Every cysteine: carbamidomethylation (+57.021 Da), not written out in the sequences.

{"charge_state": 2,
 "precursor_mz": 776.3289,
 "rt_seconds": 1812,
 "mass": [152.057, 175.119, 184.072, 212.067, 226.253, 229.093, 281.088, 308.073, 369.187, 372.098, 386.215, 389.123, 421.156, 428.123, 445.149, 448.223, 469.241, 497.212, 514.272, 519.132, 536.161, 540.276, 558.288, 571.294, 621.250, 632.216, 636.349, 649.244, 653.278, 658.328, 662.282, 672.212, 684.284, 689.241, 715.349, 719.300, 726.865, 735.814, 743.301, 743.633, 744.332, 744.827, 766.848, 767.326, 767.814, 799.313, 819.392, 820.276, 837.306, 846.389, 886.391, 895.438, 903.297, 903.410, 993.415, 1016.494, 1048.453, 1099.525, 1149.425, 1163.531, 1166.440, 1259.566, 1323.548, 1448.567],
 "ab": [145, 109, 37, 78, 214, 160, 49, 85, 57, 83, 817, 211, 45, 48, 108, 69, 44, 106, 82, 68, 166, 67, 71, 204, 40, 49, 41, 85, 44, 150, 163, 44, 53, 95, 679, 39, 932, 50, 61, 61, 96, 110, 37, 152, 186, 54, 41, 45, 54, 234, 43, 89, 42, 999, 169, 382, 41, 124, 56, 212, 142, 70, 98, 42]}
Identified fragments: y1 (175.119); b2-NH3 (212.067); b2 (229.093); internal CM(ox) (308.073); y3-NH3 (369.187); b3-NH3 (372.098); y3 (386.215); b3 (389.123); internal CM(ox)L (421.156); y4 (514.272); b4-NH3 (519.132); b4 (536.161); y5 (571.294); a5 (621.250); b5-NH3 (632.216); b5 (649.244); y12-H2O++ (653.278); y6 (658.328); y12++ (662.282); b6-NH3 (689.241); y7 (715.349); y13++ (719.300); precursor-CH4SO++ (744.332); precursor-CH4SO++ 13C (744.827); precursor-H2O++ (767.326); precursor-NH3++ (767.814); b7-NH3 (820.276); b7 (837.306); y8 (846.389); y9-NH3 (886.391); y9 (903.410); y10 (1016.494); y11-CH4SO (1099.525); y11 (1163.531); b11 (1166.440); y12-CH4SO (1259.566)
Shortlist:
  NNCM(ox)LGMGSGQPNR | very strong
Molecular formula: C58H98N22O22S3; Mass error: +2.9 ppm; Order not shown by the fragments: P12-N13

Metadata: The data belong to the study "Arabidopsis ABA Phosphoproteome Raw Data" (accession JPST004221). The sample originates from Arabidopsis thaliana. Experimental condition: strain: Col-0; genotype: wild type; material: root; treatment: abscisic acid (ABA); dose: 50 µM; time: 0 min; extract: phosphopeptide enrichment (HAMMOC). Protease used: trypsin. Fragmentation: HCD; instrument: Q Exactive.